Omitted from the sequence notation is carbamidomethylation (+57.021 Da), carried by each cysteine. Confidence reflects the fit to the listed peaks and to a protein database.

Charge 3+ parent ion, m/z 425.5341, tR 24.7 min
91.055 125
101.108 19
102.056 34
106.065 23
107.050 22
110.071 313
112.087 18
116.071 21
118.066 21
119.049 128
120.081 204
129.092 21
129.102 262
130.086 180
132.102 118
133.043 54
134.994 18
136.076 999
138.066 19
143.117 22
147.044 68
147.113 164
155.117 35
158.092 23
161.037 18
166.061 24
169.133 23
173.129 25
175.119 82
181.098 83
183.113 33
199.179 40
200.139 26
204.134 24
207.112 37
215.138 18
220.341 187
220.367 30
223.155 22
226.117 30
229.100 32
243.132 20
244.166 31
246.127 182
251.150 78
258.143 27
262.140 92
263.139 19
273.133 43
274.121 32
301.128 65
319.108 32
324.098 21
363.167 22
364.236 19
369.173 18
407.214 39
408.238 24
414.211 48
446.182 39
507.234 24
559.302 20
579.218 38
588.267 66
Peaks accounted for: y1 at 147.113 | y2 at 262.140 | y4 at 588.267 | y5++ at 363.167 | b2 at 324.098 | b7++ at 507.234 | y1-H2O at 129.102 | y1-NH3 at 130.086 | int. LH-CO at 223.155 | int. CL-CO at 246.127 | int. LH at 251.150 | int. HY-CO at 273.133 | int. CL at 274.121 | int. HY at 301.128 | int. LLH at 364.236 | int. LHY at 414.211 | int. HYYD at 579.218 | imm K at 101.108 | imm H at 110.071 | imm C(cam) at 133.043 | imm Y at 136.076
Call: YCLLHYYDK
Confidence in the match: 0.98
Modified residues: only the fixed ones
Precursor mass error: +0.3 ppm
Share of listed intensity explained: 59%
Bonds covered: 5 of 8
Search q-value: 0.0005
Protein: AP-3 complex subunit mu, putative (PF3D7_1440700, Q8IL63)
Neutral mass: 1273.580 Da

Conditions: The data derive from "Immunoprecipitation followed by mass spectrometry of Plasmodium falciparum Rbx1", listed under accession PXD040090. The specimen is from Plasmodium falciparum 3D7. The sample: genotype: episomal PfRbx1-myc expression; treatment: Myc-Trap immunoprecipitation; extract: anti-Myc immunoprecipitate eluate. Enzyme: trypsin. How were the spectra acquired? On Q Exactive HF, using HCD.